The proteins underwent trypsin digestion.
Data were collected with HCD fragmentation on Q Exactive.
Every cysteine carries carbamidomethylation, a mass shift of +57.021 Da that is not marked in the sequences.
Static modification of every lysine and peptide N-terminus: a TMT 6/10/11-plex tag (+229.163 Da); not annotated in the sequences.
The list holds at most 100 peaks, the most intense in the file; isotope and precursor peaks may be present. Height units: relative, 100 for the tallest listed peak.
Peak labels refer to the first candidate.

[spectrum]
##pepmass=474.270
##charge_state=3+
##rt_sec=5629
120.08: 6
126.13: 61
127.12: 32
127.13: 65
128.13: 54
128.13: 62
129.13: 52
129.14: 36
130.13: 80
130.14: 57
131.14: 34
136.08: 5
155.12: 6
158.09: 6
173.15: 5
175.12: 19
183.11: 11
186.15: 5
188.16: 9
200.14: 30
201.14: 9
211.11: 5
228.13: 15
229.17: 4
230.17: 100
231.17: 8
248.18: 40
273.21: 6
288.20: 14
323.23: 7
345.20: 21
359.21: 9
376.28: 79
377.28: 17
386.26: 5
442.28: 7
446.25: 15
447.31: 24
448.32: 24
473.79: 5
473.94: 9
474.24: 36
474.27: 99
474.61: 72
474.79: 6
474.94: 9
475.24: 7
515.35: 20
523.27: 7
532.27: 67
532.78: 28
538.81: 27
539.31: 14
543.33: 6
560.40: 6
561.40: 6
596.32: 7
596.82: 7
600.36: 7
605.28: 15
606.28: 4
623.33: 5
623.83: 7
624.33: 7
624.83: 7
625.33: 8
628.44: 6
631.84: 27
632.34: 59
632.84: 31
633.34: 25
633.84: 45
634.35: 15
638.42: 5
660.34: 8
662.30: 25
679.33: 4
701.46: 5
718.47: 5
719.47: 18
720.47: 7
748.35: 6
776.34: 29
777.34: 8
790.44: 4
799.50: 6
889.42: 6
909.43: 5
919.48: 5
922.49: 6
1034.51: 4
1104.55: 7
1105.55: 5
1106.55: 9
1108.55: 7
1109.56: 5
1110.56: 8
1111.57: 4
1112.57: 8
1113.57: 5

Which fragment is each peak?
- y1+ +K, 376.28
- y3++ +LR, 323.23
- y7++, 538.81
- b1+ +D, 345.20
- b3+ +EM, 605.28
- b4+ +G, 662.30
- b5+ +N, 776.34
- b6+ +L, 889.42
- b7++ +R, 523.27
- y2-NH3+, 515.35
- y3-NH3+, 628.44
- y5-NH3+, 799.50
- a2+, 446.25
- a5+, 748.35
- precursor+++, 474.27
- intact tag, 230.17
- tag reporter, 126.13
- tag reporter, 127.12
- tag reporter, 127.13
- tag reporter, 128.13
- tag reporter, 128.13
- tag reporter, 129.13
- tag reporter, 129.14
- tag reporter, 130.13
- tag reporter, 130.14
- tag reporter, 131.14
- intact tag 13C, 231.17
- y1+ 13C, 377.28
- precursor+++ 13C, 474.61
- precursor+++ 13C2, 474.94
- y7++ 13C, 539.31
- b3+ 13C, 606.28
- b5+ 13C, 777.34

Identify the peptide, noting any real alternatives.
* DEMGNLRK | 0.95